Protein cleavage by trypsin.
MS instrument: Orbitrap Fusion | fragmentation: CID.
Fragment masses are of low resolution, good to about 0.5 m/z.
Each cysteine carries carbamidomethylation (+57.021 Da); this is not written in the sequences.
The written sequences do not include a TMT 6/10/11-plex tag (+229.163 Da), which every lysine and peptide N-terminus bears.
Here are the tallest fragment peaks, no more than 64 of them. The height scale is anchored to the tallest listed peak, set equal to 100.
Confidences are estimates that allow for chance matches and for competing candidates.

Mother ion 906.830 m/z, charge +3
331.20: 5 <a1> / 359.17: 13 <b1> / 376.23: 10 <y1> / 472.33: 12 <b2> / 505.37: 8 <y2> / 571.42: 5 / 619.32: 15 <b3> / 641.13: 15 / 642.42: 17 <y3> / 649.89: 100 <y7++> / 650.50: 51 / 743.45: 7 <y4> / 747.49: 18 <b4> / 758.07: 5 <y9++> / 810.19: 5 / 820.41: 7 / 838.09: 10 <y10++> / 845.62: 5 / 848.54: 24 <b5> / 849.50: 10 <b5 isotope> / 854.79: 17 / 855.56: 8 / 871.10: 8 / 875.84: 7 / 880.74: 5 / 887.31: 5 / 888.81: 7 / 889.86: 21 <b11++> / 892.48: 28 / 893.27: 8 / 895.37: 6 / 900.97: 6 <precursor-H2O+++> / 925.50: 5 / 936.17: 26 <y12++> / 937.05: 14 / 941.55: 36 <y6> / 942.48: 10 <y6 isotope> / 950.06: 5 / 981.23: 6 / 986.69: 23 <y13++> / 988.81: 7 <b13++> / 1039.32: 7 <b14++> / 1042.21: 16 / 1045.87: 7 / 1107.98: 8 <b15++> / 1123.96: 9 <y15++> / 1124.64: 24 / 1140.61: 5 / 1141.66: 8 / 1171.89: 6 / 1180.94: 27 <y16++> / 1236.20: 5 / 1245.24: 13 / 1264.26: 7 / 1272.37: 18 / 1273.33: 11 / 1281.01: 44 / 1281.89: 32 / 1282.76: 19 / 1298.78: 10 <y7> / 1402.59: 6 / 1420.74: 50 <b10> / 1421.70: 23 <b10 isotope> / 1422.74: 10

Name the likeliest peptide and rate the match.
{"ELFQTPVCTDKPTTHEK": "99%"}